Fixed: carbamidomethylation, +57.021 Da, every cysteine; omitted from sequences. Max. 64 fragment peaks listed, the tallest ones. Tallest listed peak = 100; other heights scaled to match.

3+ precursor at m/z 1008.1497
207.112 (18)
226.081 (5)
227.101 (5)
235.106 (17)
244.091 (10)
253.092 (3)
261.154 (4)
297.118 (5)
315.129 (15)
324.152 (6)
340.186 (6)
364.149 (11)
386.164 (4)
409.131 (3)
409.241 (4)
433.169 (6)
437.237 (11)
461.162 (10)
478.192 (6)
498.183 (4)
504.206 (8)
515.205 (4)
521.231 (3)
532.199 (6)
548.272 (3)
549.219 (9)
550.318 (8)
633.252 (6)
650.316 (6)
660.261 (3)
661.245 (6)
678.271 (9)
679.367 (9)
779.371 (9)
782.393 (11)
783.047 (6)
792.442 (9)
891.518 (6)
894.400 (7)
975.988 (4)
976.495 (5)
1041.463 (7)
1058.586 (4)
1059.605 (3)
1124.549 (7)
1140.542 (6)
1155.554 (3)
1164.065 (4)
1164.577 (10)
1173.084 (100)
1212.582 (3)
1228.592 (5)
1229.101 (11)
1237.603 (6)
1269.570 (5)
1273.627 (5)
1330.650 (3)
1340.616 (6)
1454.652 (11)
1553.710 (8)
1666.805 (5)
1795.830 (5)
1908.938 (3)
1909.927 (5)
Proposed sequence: YAENAEPPEIIELVNAEVFDETCKNK (99%)
Mods: only the fixed ones
Monoisotopic mass: 3021.4277 Da
Precursor error: -0.2 ppm
Bond coverage: 18 of 25
Residues whose order the peaks leave open: Y1-A2, P8-I10, E21-K24, N25-K26
Identified fragments: y_20++ (1173.084), a_2 (207.112), b_2 (235.106), AEN internal (315.129), y_21-NH3++ (1229.101), y_12 (1454.652), b_3 (364.149), PPEI internal (437.237), y_20-NH3++ (1164.577), EN internal (244.091), b_4-NH3 (461.162), b_6 (678.271), PPEIIE internal (679.367), y_6 (779.371), y_13 (1553.710), PPEII internal (550.318), y_19++ (1124.549), y_7 (894.400), y_8 (1041.463), y_21++ (1237.603), y_11 (1340.616), y_9 (1140.542), b_6-NH3 (661.245), b_5-NH3 (532.199), PEI internal (340.186), EPP internal (324.152), b_4 (478.192), y_14 (1666.805), y_16 iso1 (1909.927), y_10 (1269.570), EP internal (227.101), y_15 (1795.830), y_21-H2O++ (1228.592), AEN-H2O internal (297.118), EN-H2O internal (226.081), AENA internal (386.164), y_2 (261.154), y_20-H2O++ (1164.065), y_8++ (521.231), y_16 (1908.938), b_6-H2O (660.261)

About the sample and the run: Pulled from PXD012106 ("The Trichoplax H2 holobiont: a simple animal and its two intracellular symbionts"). The sample is from Trichoplax sp. H2. Experimental condition: material: whole animals. Digest: trypsin. Spectra from Q Exactive, fragmentation method HCD.